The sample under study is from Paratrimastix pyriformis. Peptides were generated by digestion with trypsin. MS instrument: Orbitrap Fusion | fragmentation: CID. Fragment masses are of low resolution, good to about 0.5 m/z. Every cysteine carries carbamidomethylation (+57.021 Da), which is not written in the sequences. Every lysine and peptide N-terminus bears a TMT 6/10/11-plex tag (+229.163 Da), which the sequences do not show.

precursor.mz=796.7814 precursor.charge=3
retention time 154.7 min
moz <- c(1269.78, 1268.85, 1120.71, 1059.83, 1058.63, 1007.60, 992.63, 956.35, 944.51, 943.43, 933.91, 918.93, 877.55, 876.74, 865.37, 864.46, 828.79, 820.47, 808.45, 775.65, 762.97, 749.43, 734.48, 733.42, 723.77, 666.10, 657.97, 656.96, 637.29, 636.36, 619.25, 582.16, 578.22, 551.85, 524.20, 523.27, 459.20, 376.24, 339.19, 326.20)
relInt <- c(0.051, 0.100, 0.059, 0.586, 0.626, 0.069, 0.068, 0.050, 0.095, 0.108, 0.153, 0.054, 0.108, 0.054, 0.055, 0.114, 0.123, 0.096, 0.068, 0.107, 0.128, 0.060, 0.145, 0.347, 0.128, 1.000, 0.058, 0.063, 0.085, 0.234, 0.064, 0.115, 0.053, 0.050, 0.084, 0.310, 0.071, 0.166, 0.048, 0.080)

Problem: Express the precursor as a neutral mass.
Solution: Applying (m/z − 1.00728) × 3 yields 2387.322 Da.

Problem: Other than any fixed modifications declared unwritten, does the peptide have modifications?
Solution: Reportable modification: yes; oxidation on M15.

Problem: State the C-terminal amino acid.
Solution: Lysine, K.

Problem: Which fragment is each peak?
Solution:
ion	m/z
y(1)	376.24
y(2)	523.27
y(3)	636.36
y(4)	749.43
y(5)	864.46
y(6)	992.63
y(7)	1120.71
y(9)++	666.10
y(10)++	723.77
y(12)++	828.79
b(4)	733.42
b(6)	943.43
b(7)	1058.63
b(8)++	578.22
b(11)++	762.97
b(12)++	820.47
y(9)-H2O++	656.96
y(2) 13C	524.20
y(3) 13C	637.29
b(4) 13C	734.48
y(5) 13C	865.37

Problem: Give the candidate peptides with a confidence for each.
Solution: EFLNPLDPIQQDLLM[+15.9949]K
P(correct): 99%
Could also be: none

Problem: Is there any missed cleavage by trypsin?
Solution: None were missed.